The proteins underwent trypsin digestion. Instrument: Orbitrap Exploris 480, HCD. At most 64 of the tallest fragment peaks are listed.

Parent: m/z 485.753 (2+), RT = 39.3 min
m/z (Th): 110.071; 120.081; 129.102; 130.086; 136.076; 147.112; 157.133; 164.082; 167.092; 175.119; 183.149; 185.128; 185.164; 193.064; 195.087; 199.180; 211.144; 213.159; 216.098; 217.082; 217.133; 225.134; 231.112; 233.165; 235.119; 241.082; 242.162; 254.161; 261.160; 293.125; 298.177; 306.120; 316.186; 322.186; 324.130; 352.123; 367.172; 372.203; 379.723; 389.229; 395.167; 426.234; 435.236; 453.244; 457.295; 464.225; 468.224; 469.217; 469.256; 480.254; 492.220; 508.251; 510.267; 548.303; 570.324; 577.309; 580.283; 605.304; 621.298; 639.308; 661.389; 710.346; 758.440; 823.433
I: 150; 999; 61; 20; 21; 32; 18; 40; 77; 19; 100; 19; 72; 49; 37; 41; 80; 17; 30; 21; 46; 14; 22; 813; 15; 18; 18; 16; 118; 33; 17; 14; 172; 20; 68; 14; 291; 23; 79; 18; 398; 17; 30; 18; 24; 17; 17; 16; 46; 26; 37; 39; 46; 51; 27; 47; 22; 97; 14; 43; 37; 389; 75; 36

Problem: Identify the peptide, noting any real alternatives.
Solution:
- FIAEGHPLS (prob. 0.99)

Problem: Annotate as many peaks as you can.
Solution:
H immonium: 110.071
F immonium: 120.081
internal-IA-CO: 157.133
internal-GH-CO: 167.092
internal-PL-CO: 183.149
internal-IA: 185.128
internal-GH: 195.087
internal-PL: 211.144
a2: 233.165
internal-HP: 235.119
b2: 261.160
y3-H2O: 298.177
internal-EGH-H2O: 306.120
y3: 316.186
internal-EGH: 324.130
internal-AEGH: 395.167
y4-H2O: 435.236
y4: 453.244
y5: 510.267
y6-H2O: 621.298
y6: 639.308
y7: 710.346
y8: 823.433